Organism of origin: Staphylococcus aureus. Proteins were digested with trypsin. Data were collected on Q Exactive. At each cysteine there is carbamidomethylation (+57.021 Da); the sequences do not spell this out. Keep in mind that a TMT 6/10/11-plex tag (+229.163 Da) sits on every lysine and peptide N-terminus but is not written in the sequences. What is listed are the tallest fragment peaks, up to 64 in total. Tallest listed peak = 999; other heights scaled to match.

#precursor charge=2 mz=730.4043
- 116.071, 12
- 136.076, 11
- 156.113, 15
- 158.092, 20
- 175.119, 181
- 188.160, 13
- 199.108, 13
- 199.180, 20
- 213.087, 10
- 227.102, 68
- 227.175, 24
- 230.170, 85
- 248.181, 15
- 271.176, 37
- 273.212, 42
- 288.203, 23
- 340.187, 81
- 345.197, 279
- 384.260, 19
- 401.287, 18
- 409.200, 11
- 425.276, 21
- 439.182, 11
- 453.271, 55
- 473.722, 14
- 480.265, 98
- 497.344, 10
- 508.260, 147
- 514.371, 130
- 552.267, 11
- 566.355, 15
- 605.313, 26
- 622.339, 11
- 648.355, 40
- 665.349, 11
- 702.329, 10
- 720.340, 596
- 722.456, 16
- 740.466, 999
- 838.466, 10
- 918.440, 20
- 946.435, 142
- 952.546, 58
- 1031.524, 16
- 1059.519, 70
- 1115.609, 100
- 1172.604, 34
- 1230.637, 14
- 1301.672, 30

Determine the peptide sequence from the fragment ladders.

The precursor m/z of 730.4043 at charge 2+ translates to a neutral mass of 1458.794 Da.

y-ion series, C-terminus onward, starting at 19.018 (water plus a proton):
y1 175.119: +156.101 = R
y2 288.203: +113.084 = L/I
y3 401.287: +113.084 = L/I
y4 514.371: +113.084 = L/I
y6 740.466: +226.095 = a gap (could be E + P, in either order)
y8 952.546: +212.080 = a gap (could be D + P, in either order)
y9 1115.609: +163.063 = Y
Delta mass, final y ion to intact peptide (MH+): 344.19 = D with the terminal +229.16

b series read N-terminus first; origin at a proton (1.007):
b1 345.197: +344.190 = D with the terminal +229.16
b2 508.260: +163.063 = Y
b3 605.313: +97.053 = P
b4 720.340: +115.027 = D
b6 946.435: +226.095 = a gap (could be E + P, in either order)
b7 1059.519: +113.084 = L/I
b8 1172.604: +113.085 = L/I
Going from the last b ion to the whole peptide (MH+ minus water): 269.19 = a gap (could be L/I + R, in either order)

What the steps support is DYPD{226.095}LLLR; they leave the rest open. Each L may be isoleucine.

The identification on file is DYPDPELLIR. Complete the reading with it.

PE accounts for the 226.095 gap (calc. 226.095).
Peptide mass: 1458.792 Da (calculated).

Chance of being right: 99%
Assigned peaks:
- 136.076: imm Y
- 158.092: y1-NH3
- 175.119: y1
- 199.108: int(PE-CO)
- 199.180: int(LL-CO)
- 213.087: int(PD)
- 227.102: int(PE)
- 227.175: int(LL)
- 230.170: cleaved tag
- 271.176: y2-NH3
- 288.203: y2
- 340.187: int(PEL)
- 345.197: b1
- 384.260: y3-NH3
- 401.287: y3
- 439.182: int(PDPE)
- 453.271: int(PELL)
- 480.265: a2
- 497.344: y4-NH3
- 508.260: b2
- 514.371: y4
- 552.267: int(PDPEL)
- 566.355: int(PELLI)
- 605.313: b3
- 665.349: int(PDPELL)
- 702.329: b4-H2O
- 720.340: b4
- 722.456: y6-H2O
- 740.466: y6
- 838.466: y7-NH3
- 918.440: a6
- 946.435: b6
- 952.546: y8
- 1031.524: a7
- 1059.519: b7
- 1115.609: y9
- 1172.604: b8